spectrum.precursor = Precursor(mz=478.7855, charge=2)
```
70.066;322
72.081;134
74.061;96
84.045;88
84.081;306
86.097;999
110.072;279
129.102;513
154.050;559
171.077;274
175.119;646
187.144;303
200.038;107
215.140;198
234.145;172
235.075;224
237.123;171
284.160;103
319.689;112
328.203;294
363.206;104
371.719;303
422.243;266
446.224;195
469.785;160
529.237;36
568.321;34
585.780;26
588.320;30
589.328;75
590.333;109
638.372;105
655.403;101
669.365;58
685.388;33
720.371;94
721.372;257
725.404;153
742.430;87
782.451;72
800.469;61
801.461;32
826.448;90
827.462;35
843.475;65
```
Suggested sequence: ITSPNIRR
Confidence in the match: very likely
Mods: none
Molecular formula: C40H73N15O12
Calculated monoisotopic mass: 955.5563 Da
Mass error: +0.1 ppm
Bond coverage: 4 of 7
From protein: Transcription factor 20 (Tcf20, Q9EPQ8)
Residues: 1387-1394
Precursor neutral mass: 955.556 Da
Ion assignments:
y1 175.119
y5 655.403
y5 2+ 328.203
y6 742.430
y6 2+ 371.719
y7 843.475
y7 2+ 422.243
b2 215.140
b7 782.451
y5-NH3 638.372
y5-NH3 2+ 319.689
y6-NH3 725.404
y6-NH3 2+ 363.206
y7-NH3 826.448
b3-H2O 284.160
a2 187.144
prec-H2O 2+ 469.785
imm P 70.066
imm T 74.061
imm L/I 86.097

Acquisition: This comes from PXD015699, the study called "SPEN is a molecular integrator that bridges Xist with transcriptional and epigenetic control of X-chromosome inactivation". The sample under study is from Mus musculus. Conditions of this sample: material: nuclear extract; extract: GFP-trap immunoprecipitate. Proteins were cut into peptides with trypsin. Instrument: Q Exactive HF-X, HCD.